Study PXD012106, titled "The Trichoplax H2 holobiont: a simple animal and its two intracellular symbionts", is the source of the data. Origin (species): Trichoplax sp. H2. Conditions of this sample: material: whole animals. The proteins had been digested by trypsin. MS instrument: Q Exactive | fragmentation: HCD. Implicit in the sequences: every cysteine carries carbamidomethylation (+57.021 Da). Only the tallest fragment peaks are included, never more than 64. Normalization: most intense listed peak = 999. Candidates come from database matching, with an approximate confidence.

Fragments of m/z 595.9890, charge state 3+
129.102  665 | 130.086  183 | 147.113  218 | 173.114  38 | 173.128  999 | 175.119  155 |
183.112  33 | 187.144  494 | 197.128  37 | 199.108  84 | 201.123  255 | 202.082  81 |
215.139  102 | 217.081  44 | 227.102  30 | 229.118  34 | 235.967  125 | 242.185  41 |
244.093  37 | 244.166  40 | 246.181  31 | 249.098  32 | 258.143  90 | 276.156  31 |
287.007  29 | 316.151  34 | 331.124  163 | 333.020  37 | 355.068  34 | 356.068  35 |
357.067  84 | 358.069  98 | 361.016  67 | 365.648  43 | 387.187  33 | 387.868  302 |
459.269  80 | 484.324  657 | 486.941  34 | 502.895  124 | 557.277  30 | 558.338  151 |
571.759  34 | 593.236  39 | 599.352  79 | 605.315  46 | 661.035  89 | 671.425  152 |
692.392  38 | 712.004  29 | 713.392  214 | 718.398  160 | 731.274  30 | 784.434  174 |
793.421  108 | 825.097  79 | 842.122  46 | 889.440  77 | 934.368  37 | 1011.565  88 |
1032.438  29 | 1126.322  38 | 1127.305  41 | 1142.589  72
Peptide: SLSDLKMNIANDPVLR
ID confidence: confident
Bond coverage: 10 of 15
Protein match: Uncharacterized protein (TRIADDRAFT_62513, B3SE08)
Measured neutral mass: 1784.945 Da
Residues whose order the peaks leave open: S1-L2, S3-D4, L5-K6, P13-L15
Identified fragments:
ion	m/z
a2	173.128
y1	175.119
b2-18	183.112
b2	201.123
int. LSD	316.151
y4	484.324
y5	599.352
y12(2+)	692.392
y6	713.392
y7	784.434
y14(2+)	793.421
b8	889.440
y9	1011.565
y10	1142.589